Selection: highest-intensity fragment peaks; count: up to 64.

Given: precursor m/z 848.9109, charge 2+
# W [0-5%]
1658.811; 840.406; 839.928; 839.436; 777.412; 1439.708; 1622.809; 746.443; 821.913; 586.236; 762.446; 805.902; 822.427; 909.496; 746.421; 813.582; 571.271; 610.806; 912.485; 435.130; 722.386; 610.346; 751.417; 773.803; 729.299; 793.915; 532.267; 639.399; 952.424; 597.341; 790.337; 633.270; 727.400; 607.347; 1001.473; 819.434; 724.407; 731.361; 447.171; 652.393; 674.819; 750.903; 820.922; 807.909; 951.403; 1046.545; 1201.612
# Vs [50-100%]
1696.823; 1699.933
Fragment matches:
b6-18 633.270
y7 746.421
p-17(2+) 840.406
y8 909.496
b8 951.403
y9 1046.545
y11-17 1201.612
First choice: SNNYATHYAESVKGR
Confidence: 0.60
Measured neutral mass: 1695.807 Da

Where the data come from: Species sampled: Arabidopsis thaliana. Experimental condition: material: seedlings; time: 10 days; extract: anti-GFP immunoprecipitation. Proteolysis: trypsin. Spectra were acquired by CID fragmentation; the instrument was timsTOF Pro.